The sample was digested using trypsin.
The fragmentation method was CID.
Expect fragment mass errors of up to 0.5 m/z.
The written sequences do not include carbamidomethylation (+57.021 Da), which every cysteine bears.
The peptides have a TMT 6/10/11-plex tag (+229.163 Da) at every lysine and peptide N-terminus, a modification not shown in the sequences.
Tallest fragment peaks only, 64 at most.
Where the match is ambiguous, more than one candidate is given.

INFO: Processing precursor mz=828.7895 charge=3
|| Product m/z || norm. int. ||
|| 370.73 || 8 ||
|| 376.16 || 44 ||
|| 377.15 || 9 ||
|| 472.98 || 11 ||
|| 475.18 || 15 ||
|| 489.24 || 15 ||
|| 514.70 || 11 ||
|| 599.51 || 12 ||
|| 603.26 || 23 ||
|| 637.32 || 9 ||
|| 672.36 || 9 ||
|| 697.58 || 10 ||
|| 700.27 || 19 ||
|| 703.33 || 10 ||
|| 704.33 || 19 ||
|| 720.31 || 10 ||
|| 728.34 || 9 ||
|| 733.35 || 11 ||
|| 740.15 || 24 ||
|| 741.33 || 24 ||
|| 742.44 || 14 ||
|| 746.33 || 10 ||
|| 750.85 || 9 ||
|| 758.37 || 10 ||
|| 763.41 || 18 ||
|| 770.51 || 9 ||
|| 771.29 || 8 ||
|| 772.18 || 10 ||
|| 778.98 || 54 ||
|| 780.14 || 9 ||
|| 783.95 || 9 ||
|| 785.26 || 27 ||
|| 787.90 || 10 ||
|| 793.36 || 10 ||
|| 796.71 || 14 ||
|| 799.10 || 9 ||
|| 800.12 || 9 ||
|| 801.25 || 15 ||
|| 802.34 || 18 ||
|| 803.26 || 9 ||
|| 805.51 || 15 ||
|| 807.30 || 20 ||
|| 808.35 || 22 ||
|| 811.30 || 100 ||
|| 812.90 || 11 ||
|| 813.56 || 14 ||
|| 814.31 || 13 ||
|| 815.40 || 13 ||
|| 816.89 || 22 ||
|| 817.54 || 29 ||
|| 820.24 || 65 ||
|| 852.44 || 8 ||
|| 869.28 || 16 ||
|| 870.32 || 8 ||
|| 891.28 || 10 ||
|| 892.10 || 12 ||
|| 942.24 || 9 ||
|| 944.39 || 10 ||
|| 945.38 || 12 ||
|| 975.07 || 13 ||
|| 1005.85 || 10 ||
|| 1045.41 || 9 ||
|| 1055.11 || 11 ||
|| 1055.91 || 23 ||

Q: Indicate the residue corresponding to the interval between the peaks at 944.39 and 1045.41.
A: The gap amounts to 101.02; the matching residue is threonine (T) at residue mass 101.05.

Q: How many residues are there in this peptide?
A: 17 residues in total.

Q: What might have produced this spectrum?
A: ENNIMITLETNIEHNLK, probability 0.99

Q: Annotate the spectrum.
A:
mz,ion
376.16,y1
489.24,y2
603.26,y3
599.51,y8²⁺
720.31,y10²⁺
700.27,b4
944.39,b6
1045.41,b7
808.35,b12²⁺
377.15,y1 13C

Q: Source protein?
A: STE20-like serine/threonine-protein kinase (SLK, Q9H2G2), residues 452 to 468.

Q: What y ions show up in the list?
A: y1, y2, y3, y8 and y10.